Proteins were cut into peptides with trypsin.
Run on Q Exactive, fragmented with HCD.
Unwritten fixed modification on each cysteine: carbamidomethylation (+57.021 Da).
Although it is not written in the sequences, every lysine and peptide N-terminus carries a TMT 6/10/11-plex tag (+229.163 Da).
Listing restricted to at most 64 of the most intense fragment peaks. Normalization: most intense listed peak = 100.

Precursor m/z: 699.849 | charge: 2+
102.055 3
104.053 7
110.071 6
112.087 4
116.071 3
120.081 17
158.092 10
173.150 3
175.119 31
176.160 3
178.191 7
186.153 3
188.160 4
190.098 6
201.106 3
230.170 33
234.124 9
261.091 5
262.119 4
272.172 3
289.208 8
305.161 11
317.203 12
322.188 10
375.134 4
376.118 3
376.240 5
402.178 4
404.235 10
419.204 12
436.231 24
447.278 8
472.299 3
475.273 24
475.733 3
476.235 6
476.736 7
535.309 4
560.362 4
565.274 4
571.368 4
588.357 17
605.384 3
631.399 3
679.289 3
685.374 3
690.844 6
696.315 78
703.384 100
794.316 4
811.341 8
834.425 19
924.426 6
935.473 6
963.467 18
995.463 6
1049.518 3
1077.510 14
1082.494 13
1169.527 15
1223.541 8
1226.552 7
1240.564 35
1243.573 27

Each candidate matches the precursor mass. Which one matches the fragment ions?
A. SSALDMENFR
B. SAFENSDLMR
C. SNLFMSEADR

Chosen: A (SSALDMENFR). Per candidate, the matched b and y ions number 17 for A, 4 for B and 3 for C.

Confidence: high, 99%
Marked peaks:
| m/z | ion |
|---|---|
| 175.12 | y1 |
| 322.19 | y2 |
| 436.23 | y3 |
| 565.27 | y4 |
| 696.32 | y5 |
| 811.34 | y6 |
| 924.43 | y7 |
| 995.46 | y8 |
| 1082.49 | y9 |
| 317.20 | b1 |
| 404.24 | b2 |
| 475.27 | b3 |
| 588.36 | b4 |
| 703.38 | b5 |
| 834.43 | b6 |
| 963.47 | b7 |
| 1077.51 | b8 |
| 158.09 | y1-17 |
| 305.16 | y2-17 |
| 419.20 | y3-17 |
| 679.29 | y5-17 |
| 794.32 | y6-17 |
| 685.37 | b5-18 |
| 289.21 | a1 |
| 376.24 | a2 |
| 447.28 | a3 |
| 560.36 | a4 |
| 935.47 | a7 |
| 1049.52 | a8 |
| 690.84 | p-18^2+ |
| 234.12 | NF-28 internal |
| 261.09 | ME internal |
| 262.12 | NF internal |
| 375.13 | MEN internal |
| 376.12 | DME internal |
| 102.06 | imm E |
| 104.05 | imm M |
| 112.09 | imm R-17 |
| 120.08 | imm F |
| 230.17 | tag ion |